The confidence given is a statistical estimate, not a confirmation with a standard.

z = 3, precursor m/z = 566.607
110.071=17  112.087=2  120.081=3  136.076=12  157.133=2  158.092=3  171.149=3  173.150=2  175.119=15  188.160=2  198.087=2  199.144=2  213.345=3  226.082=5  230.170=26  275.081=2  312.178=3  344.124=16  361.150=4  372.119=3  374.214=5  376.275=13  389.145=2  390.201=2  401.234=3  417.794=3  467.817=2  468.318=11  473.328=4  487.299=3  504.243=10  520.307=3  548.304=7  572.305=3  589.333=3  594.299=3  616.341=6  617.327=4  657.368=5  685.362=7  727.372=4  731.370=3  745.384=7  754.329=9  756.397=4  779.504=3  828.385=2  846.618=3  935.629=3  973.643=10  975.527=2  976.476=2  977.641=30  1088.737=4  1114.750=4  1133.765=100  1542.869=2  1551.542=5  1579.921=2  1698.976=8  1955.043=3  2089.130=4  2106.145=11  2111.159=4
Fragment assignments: 175.119 is y1 | 594.299 is y5 | 754.329 is y6 | 390.201 is b1 | 504.243 is b2 | 617.327 is b3 | 731.370 is b4 | 158.092 is y1-NH3 | 828.385 is b5-NH3 | 589.333 is a3 | 112.087 is Imm-R-NH3 | 120.081 is Imm-F | 230.170 is tag ion
Candidate peptides:
1. (tmt)-C(cam)NINNVC(cam)NFASR | probable, 90%
Modified residues: a TMT 6/10/11-plex tag on the N-terminus, carbamidomethylation on C1 and carbamidomethylation on C7 | Elemental formula: C66[13C]4H113N22[15N]O22S2 | Theoretical neutral mass: 1696.7976 Da | Share of listed intensity explained: 19% | Bond coverage: 7 of 11 | Peptide ends: one end was not made by the enzyme

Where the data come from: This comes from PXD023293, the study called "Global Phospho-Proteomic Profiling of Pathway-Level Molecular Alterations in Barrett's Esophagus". This sample is of Homo sapiens origin. Sample conditions: material: esophageal biopsy; multiplexed: Barrett's esophagus, paired adjacent normal and non-Barrett's control biopsies. Peptides were produced with trypsin as the protease. The data come from Q Exactive HF-X. These are deconvoluted peaks, so an ion of higher charge, the precursor included, can appear at its 1+ m/z.